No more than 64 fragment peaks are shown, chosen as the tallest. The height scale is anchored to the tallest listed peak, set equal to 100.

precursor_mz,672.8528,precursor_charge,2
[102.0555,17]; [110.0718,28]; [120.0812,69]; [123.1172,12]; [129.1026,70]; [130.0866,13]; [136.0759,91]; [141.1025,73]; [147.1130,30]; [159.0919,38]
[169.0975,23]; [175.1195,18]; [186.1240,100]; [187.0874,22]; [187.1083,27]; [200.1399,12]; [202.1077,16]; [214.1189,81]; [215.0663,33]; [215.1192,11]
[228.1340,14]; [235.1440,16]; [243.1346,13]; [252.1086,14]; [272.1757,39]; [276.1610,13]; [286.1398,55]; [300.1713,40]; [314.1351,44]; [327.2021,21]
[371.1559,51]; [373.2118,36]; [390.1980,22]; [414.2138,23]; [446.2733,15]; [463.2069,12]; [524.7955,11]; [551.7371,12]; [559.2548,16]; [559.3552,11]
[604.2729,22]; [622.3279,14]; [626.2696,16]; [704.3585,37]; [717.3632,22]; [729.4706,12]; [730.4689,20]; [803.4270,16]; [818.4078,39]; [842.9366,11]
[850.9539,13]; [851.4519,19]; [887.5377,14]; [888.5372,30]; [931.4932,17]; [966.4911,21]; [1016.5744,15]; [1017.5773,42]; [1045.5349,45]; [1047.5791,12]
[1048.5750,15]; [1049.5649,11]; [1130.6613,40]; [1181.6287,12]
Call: LWNLTLGC[+71.0371]PEK
How sure: 0.75
Peaks accounted for: imm. E = 102.06; y1-18 = 129.10; y1-17 = 130.09; y1 = 147.11; imm. W = 159.09; a2 = 272.18; b2 = 300.17; y3 = 373.21; b3 = 414.21; y5 = 604.27; y6 = 717.36; y7 = 818.41; y8 = 931.49; y9 = 1045.53

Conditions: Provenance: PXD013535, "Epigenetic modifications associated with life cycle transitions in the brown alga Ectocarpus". Sample species: Ectocarpus siliculosus. The sample: strain: Ec32; material: histones from isolated nuclei; extract: acid-extracted histones, SDS-PAGE gel band, protease digest. Peptides were produced with trypsin as the protease. MS2 spectra: HCD, acquired on Q Exactive HF-X.